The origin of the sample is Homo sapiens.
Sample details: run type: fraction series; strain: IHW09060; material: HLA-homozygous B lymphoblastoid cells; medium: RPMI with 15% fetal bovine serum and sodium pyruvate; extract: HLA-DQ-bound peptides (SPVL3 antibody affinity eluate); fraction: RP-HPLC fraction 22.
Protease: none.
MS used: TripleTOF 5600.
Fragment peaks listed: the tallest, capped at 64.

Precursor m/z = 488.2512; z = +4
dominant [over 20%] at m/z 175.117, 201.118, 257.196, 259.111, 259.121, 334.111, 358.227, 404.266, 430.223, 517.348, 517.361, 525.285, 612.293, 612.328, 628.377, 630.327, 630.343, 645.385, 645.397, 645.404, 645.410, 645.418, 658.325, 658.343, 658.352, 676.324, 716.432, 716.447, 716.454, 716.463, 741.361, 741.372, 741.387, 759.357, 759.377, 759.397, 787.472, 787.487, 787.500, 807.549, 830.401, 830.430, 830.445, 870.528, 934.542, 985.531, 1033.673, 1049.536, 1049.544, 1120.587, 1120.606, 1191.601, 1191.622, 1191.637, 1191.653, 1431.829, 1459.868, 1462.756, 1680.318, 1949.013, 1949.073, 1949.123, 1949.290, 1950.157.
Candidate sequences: {"DLRSWTAADM[+15.9949]AAQITKR": 0.99}
Elemental formula: C82H136N26O27S; Calculated monoisotopic mass: 1948.9789 Da; Intensity explained: 36%; Observed mass: 1948.976 Da; Residues the ladder does not order: L2-W5, T15-K16
Identified fragments: y1 (175.117), a2 (201.118), internal ADM[+15.9949] (334.111), y3 (404.266), internal RSW (430.223), y4 (517.348), y9^2 (525.285), y16^3 (612.328), y5-17 (628.377), a5 (630.343), y5 (645.404), b5 (658.325), y6 (716.447), b6-18 (741.372), b6 (759.377), y7 (787.472), b7 (830.430), y8-64 (870.528), y8 (934.542), y9 (1049.544), y10 (1120.587), y11 (1191.622)